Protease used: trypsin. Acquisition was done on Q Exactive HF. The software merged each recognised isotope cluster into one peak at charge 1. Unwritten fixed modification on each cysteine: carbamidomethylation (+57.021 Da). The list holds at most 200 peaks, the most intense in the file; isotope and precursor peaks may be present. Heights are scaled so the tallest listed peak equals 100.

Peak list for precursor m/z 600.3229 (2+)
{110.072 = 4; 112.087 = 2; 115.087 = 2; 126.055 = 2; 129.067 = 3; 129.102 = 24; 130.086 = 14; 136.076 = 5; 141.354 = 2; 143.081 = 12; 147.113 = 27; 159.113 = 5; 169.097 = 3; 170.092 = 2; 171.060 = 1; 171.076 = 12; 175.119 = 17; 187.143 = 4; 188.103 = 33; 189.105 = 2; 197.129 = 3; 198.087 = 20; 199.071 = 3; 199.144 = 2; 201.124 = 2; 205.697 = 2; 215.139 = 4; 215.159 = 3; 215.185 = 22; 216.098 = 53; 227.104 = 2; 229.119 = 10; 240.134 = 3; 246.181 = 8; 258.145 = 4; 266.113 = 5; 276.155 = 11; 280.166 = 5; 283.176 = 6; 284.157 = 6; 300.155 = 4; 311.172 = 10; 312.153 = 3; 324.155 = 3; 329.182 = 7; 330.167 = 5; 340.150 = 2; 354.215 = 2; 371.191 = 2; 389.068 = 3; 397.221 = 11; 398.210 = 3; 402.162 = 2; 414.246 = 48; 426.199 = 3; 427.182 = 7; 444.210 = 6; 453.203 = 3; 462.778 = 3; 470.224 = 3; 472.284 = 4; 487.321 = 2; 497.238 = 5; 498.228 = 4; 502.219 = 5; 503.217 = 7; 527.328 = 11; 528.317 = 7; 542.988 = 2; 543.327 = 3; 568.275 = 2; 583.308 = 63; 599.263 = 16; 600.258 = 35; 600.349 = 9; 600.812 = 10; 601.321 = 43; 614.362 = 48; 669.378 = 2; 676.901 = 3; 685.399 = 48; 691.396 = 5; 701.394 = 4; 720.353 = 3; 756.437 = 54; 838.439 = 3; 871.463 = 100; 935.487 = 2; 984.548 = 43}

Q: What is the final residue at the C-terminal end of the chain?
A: Residue: arginine (R).

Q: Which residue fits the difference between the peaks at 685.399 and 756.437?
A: Peak-to-peak difference 71.038; matches alanine (A), residue mass 71.037.

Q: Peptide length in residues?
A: Length: 12 residues.

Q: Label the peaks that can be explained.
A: y1 175.119, y4 414.246, y5 527.328, y6 614.362, y7 685.399, y8 756.437, y9 871.463, y10 984.548, b2 216.098, b3 329.182, b4 444.210, y4-17 397.221, b2-18 198.087, b2-17 199.071, b3-18 311.172, b3-17 312.153, b4-18 426.199, b4-17 427.182, b5-18 497.238, b6-18 568.275, a2 188.103, internal-AA-28 115.087, internal-AA 143.081, internal-PA 169.097, internal-TL-28 187.143, internal-TL-18 197.129, internal-SI 201.124, internal-TL 215.139, internal-LD 229.119, internal-PAA 240.134, internal-LDA 300.155, internal-TLD 330.167, internal-LDAA 371.191, imm(R-17) 112.087, a2 iso1 189.105

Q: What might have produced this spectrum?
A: {"NTLDAASIPAAR": "near certain, 99%"}

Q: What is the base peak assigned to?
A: The annotation at m/z 871.463 is y9, which stands for the last 9 residues (DAASIPAAR), charge 1+.

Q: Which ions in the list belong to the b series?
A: b2, b3 and b4.

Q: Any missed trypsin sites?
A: No missed sites.

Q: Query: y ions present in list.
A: y1, y4, y5, y6, y7, y8, y9 and y10.